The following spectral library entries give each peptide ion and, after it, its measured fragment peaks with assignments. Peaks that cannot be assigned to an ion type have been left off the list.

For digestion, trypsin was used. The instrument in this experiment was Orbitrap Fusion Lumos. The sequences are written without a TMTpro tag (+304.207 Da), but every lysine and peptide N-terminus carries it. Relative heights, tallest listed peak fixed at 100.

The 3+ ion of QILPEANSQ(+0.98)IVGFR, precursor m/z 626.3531
305.214 | 9 (whole tag); 379.206 | 12 (y3); 412.182 | 10 (internal PEAN); 433.272 | 86 (b1); 478.276 | 15 (y4)
518.363 | 12 (a2); 546.356 | 100 (b2); 591.360 | 20 (y5); 631.448 | 9 (a3); 659.440 | 65 (b3)
720.401 | 13 (y6); 807.431 | 17 (y7); 885.536 | 5 (b5); 921.478 | 21 (y8); 975.486 | 6 (y9-NH3)
992.512 | 23 (y9); 1121.557 | 13 (y10); 1201.589 | 11 (y11-NH3); 1218.606 | 50 (y11)
Confidence: 99%

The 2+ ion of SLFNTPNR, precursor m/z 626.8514
305.214 | 41 (whole tag); 369.187 | 100 (y3-NH3); 386.213 | 37 (y3); 392.245 | 42 (b1); 477.334 | 19 (a2)
487.262 | 24 (y4); 505.331 | 36 (b2); 601.305 | 17 (y5); 617.844 | 19 (precursor-H2O++); 652.398 | 28 (b3)
766.441 | 63 (b4); 867.488 | 25 (b5)
Confidence: 99%

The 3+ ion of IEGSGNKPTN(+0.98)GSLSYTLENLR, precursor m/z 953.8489
288.202 | 29 (y2); 305.214 | 16 (whole tag); 390.303 | 9 (a1); 402.246 | 8 (y3); 418.299 | 28 (b1)
547.341 | 11 (b2); 647.883 | 49 (b7++); 691.396 | 7 (b4); 745.419 | 12 (y6); 746.937 | 6 (b9++)
804.446 | 56 (b10++); 862.468 | 10 (b6); 876.468 | 9 (b12++); 948.176 | 22 (precursor-NH3+++); 1157.110 | 7 (y19++)
1195.624 | 9 (y10); 1221.623 | 15 (y20++); 1252.653 | 100 (y11); 1367.677 | 23 (y12); 1565.783 | 39 (y14)
Confidence: 99%

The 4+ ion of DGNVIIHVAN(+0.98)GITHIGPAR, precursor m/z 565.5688
110.071 | 92 (immonium H); 209.139 | 25 (internal HV-CO); 223.155 | 15 (internal IH-CO); 237.134 | 13 (internal HV); 251.150 | 21 (internal IH)
305.214 | 20 (whole tag); 325.690 | 21 (y6++); 343.206 | 10 (y3); 376.218 | 13 (y7++); 400.230 | 91 (y4)
420.241 | 14 (b1); 432.752 | 9 (y8++); 513.313 | 59 (y5); 527.304 | 46 (b7++); 591.305 | 88 (b3)
612.357 | 22 (b9++); 650.375 | 36 (y6); 662.381 | 17 (a4); 690.374 | 100 (b4); 698.385 | 19 (b11++)
698.882 | 21 (b11++ iso1); 751.419 | 16 (y7); 796.441 | 17 (b13-H2O++); 803.457 | 59 (b5); 864.512 | 8 (y8)
916.537 | 49 (b6); 921.522 | 20 (y9); 1036.550 | 31 (y10); 1107.589 | 40 (y11); 1206.660 | 21 (y12)
Confidence: 99%

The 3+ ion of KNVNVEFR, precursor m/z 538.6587
175.119 | 30 (y1); 305.161 | 14 (y2-NH3); 305.214 | 10 (whole tag); 322.187 | 100 (y2); 369.262 | 8 (b1++)
426.282 | 26 (b2++); 451.229 | 4 (y3); 475.816 | 15 (b3++); 532.838 | 54 (b4++); 550.298 | 6 (y4)
582.378 | 17 (b5++); 646.894 | 46 (b6++); 647.316 | 7 (y5-NH3); 664.339 | 10 (y5); 860.431 | 4 (y7-NH3)
877.453 | 19 (y7)
Confidence: 99%